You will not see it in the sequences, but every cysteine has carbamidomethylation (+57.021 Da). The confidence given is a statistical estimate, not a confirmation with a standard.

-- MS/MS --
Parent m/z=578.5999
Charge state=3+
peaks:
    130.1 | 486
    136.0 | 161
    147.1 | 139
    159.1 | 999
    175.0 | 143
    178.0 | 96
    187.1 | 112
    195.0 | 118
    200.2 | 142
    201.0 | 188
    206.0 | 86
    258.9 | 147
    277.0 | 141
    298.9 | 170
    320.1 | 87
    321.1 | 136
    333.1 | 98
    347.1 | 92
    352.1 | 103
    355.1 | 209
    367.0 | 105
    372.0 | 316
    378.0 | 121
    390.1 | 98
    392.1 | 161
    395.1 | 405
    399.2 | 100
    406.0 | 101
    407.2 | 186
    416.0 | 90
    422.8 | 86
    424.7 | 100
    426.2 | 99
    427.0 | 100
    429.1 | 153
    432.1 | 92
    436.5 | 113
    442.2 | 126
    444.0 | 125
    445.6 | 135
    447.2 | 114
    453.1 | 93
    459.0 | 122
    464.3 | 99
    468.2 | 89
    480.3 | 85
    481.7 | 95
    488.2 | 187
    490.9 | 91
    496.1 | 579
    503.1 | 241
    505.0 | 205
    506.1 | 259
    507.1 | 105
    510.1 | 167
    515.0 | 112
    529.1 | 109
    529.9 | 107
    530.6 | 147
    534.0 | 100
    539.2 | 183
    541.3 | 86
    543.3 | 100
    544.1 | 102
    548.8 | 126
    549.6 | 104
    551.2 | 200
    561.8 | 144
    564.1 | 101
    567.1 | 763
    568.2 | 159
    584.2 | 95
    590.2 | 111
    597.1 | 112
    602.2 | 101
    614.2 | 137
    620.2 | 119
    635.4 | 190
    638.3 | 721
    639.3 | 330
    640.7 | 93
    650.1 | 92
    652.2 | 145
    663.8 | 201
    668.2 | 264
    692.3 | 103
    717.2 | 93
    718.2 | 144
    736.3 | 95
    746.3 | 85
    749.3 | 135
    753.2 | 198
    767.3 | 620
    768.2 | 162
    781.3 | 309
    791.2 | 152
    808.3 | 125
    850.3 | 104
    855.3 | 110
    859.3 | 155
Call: EM[Oxidation]IYDLWEAATGYR, 99%
Mods: oxidation on M2 | Molecular formula: C78H112N18O25S | Precursor mass error: +0.7 ppm | Intensity explained: 39% | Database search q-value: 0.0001 | Observed mass: 1732.778 Da | Stretches of unproven order: E1-M2, Y4-D5, G12-Y13
Fragment matches:
159.1	W immonium
567.1	y5
638.3	y6
767.3	y7
496.1	y4
395.1	y3
639.3	y6 iso1
372.0	b3-H2O
781.3	b6
668.2	b5
768.2	y7 iso1
136.0	Y immonium
568.2	y5 iso1
175.0	y1
277.0	b2
321.1	y2-NH3
548.8	b8^2
620.2	y6-H2O or b10^2
390.1	b3
584.2	b9^2

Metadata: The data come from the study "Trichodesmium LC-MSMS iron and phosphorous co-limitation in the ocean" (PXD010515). Biological source: Trichodesmium erythraeum IMS101. Recorded for this sample: strain: IMS101. Protease for the digest: trypsin. The peptides were measured on Orbitrap Fusion. Fragments were measured at unit resolution, so match them within 0.5 m/z.